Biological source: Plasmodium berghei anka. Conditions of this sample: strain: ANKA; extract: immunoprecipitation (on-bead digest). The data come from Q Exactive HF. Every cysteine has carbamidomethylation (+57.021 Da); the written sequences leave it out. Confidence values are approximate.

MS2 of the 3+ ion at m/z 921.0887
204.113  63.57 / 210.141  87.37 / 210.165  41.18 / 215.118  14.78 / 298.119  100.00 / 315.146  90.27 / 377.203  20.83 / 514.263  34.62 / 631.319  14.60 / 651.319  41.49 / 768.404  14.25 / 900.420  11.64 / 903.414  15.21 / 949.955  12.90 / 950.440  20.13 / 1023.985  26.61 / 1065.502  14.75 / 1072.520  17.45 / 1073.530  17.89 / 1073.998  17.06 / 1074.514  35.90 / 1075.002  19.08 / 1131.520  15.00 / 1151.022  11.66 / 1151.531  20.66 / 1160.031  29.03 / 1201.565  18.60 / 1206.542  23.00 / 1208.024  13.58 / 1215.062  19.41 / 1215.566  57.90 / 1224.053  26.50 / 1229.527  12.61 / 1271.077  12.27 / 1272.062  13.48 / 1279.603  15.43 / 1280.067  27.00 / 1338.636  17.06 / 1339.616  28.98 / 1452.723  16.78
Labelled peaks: {"y3+ +TEK": 377.203, "y4+ +H": 514.263, "y5+ +H": 651.319, "y7+ +HN[+0.9840]": 903.414, "y9+ +GL": 1073.530, "y11+ +HE": 1339.616, "y12+ +L": 1452.723, "y16++": 950.440, "y17++ +F": 1023.985, "y18++ +T": 1074.514, "y19++ +N": 1131.520, "y20++ +G": 1160.031, "y21++ +Q": 1224.053, "b2+ +WQ": 315.146, "y18-H2O++": 1065.502, "y20-H2O++": 1151.022, "y20-NH3++": 1151.531, "y21-H2O++": 1215.062, "y21-NH3++": 1215.566, "y22-NH3++": 1279.603, "b2-NH3+": 298.119, "y18++ M+1": 1075.002}
Matches:
- WQQGNTFTCSVLHEGLHN[+0.9840]HHTEK 90%
- WQQGN[+0.9840]TFTCSVLHEGLHNHHTEK 5%
The fragments leave the site open.
Mods: deamidation on N18 | Monoisotopic mass: 2760.2463 Da | Intensity explained: 61% | Measured neutral mass: 2760.244 Da | Residues the ladder does not order: W1-Q2, T8-V11, H13-E14, G15-L16, H17-N18, T21-K23